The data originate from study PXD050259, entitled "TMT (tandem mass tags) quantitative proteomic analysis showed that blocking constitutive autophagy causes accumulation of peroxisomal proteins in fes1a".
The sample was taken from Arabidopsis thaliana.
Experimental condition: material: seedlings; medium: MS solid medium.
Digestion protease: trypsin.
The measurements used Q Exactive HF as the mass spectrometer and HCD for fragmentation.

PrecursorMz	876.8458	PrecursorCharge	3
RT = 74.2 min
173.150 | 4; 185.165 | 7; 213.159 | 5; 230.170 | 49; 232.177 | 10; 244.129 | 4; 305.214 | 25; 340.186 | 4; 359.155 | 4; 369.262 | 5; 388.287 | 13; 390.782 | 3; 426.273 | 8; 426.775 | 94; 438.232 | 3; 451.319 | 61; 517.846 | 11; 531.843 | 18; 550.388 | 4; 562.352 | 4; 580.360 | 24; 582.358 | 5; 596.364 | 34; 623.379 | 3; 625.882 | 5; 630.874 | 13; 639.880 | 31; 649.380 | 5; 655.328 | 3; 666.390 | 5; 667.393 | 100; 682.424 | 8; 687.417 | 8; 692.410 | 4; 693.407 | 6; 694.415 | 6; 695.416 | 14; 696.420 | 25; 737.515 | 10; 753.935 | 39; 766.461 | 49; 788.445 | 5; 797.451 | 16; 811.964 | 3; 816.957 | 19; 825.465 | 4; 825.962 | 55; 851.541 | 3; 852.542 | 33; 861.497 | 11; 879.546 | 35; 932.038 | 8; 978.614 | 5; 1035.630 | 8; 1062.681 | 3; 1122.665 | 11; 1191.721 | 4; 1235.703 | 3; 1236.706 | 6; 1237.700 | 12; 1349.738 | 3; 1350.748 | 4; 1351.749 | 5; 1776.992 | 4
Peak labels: 451.319: y1, 580.360: y2, 667.393: y3, 766.461: y4, 879.546: y5, 978.614: y6, 1035.630: y7, 1122.665: y8, 1237.700: y9, 1776.992: y14, 737.515: b1, 369.262: b1^2+, 852.542: b2, 426.775: b2^2+, 1062.681: b4, 531.843: b4^2+, 1191.721: b5, 596.364: b5^2+, 639.880: b6^2+, 696.420: b7^2+, 753.935: b8^2+, 797.451: b9^2+, 825.962: b10^2+, 932.038: b12^2+, 562.352: y2-H2O, 649.380: y3-H2O, 630.874: b6-H2O^2+, 687.417: b7-H2O^2+, 788.445: b9-H2O^2+, 816.957: b10-H2O^2+, 185.165: int. VL-CO, 213.159: int. VL, 244.129: int. SGV, 340.186: int. PLE, 359.155: int. DSGV, 655.328: int. PLESID, 305.214: tag ion
Candidate: [+304.2071]-K[+304.2071]DPLESIDSGVLVSEK[+304.2071]
Confidence: secure
Modifications: a TMTpro tag on the N-terminus, a TMTpro tag on K1 and a TMTpro tag on K16
Formula: C98[13C]21H201N21[15N]6O37
Explained intensity: 80%
Backbone bonds with an ion: 14 of 15